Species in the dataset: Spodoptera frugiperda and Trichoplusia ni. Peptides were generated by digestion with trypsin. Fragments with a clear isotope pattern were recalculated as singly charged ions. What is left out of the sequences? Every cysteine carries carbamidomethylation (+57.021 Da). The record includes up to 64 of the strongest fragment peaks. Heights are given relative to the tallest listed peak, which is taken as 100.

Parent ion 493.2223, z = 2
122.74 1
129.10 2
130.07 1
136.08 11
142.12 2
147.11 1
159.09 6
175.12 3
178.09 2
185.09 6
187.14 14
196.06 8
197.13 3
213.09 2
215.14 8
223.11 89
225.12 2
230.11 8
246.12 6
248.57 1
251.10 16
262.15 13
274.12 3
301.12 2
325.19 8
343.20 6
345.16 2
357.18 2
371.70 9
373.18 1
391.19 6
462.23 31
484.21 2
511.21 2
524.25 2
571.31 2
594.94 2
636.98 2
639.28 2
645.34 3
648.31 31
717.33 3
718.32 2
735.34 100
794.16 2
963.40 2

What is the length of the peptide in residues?
It contains 8 residues.

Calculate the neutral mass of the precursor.
(m/z − 1.00728) × 2 = 984.430 Da.

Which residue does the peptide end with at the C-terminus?
Arginine [R].

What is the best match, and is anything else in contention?
SYSWAESR
Confidence in the match: near certain, 99%
Competing matches: nothing close

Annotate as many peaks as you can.
y1 = 175.12 | y2 = 262.15 | y3 = 391.19 | y4 = 462.23 | y5 = 648.31 | y6 = 735.34 | b2 = 251.10 | y3-H2O = 373.18 | y6-H2O = 717.33 | y6-NH3 = 718.32 | a2 = 223.11 | int(SW-CO) = 246.12 | int(SW) = 274.12 | int(SWA) = 345.16 | Y immonium = 136.08 | W immonium = 159.09

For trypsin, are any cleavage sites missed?
The peptide contains none.

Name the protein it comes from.
E3 ubiquitin-protein ligase (LOC118262701, A0A9R0DUG3, Spodoptera frugiperda), residues 936 to 943; number of other genes with the same peptide: 1.